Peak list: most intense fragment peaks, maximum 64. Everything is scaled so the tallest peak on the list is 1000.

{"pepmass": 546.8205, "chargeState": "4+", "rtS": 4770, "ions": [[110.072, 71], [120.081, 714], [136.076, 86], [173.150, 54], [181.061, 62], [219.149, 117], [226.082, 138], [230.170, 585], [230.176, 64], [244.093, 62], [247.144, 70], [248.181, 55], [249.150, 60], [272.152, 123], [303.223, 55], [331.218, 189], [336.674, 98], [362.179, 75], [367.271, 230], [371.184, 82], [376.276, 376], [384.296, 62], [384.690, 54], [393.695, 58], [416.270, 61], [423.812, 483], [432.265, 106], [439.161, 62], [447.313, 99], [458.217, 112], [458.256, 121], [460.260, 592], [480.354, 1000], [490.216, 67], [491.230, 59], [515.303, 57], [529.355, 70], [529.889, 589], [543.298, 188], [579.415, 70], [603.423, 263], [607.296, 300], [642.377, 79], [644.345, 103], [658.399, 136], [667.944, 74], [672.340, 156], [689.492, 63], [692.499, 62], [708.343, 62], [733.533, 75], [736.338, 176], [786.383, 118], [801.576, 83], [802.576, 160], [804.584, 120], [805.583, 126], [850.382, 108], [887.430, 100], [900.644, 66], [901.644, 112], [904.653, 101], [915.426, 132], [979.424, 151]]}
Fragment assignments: 376.276 y1 +K[TMT6plex]; 733.533 y2 +K[TMT6plex]; 367.271 y2^2+; 423.812 y3^2+ +I; 480.354 y4^2+ +L; 529.889 y5^2+ +V; 603.423 y6^2+ +F; 667.944 y7^2+ +E; 331.218 b1 +[TMT6plex]-T; 460.260 b2 +E; 607.296 b3 +M[Oxidation]; 736.338 b4 +E; 850.382 b5 +N; 979.424 b6 +E; 543.298 b3-CH4SO; 672.340 b4-CH4SO; 786.383 b5-CH4SO; 915.426 b6-CH4SO; 303.223 a1; 432.265 a2; 708.343 a4; 219.149 int. FV-CO; 226.082 int. EN-H2O; 244.093 int. EN; 247.144 int. FV; 120.081 imm F; 230.170 intact tag
Potential peptides: {"[TMT6plex]-TEM[Oxidation]ENEFVLIK[TMT6plex]K[TMT6plex]": "very strong, 99%"}
Formula: C90[13C]12H169N18[15N]3O28S; Monoisotopic mass: 2183.2480 Da; Mass error: +2.2 ppm; Share of listed intensity explained: 70%; Backbone bonds with an ion: 11 of 11; Taxon: Homo sapiens; Precursor neutral mass: 2183.253 Da; Residues the ladder does not order: none

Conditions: The sample was obtained from Homo sapiens. Sample details: run type: fraction series; material: cells; fraction: 5. Digestion: trypsin. Instrument: Q Exactive HF; fragmentation: HCD.